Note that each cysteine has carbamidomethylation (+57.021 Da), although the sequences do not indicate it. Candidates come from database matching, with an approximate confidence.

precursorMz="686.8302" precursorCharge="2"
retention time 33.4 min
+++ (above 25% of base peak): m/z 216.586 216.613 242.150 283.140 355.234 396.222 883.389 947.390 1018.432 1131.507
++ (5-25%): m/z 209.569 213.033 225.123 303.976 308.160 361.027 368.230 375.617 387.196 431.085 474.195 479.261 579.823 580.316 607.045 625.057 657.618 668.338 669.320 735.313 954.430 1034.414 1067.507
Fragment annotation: 387.196 [y3] | 735.313 [y7] | 947.390 [y9] | 474.195 [y9(2+)] | 1018.432 [y10] | 1131.507 [y11] | 242.150 [b2] | 355.234 [b3] | 883.389 [y9-CH4SO] | 954.430 [y10-CH4SO] | 1067.507 [y11-CH4SO] | 225.123 [b2-NH3]
Leading candidate: IQIAPDSGGM(ox)PDR (high, 90%)
PTMs: oxidation on M10
Calculated monoisotopic mass: 1371.6453 Da
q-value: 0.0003
From protein: Far upstream element-binding protein 1 isoform X1 (fubp1, A0AB32TXQ2)
Residues: 123-135
Organism: Danio rerio
Measured neutral mass: 1371.646 Da
Residues whose order the peaks leave open: I1-Q2, P5-D6, S7-M10, P11-R13

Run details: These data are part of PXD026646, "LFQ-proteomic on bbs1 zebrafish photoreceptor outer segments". Material from Danio rerio was analysed. Study of the role of Bbs1/BBSome in zebrafish photoreceptor outer segment protein composition. Outer segments were mechanically isolated and sucrose-gradient enriched from adult (5 month) zygotic bbs1 mutants and wild-type sibling controls (4 pooled samples each) and analysed by label-free quantitative proteomics. Recorded for this sample: material: photoreceptor outer segments (retina); genotype: wild type sibling; time: adult, 5 months; extract: sucrose gradient enriched outer segments. Enzyme used for proteolysis: trypsin. Spectra from Q Exactive HF, fragmentation method HCD.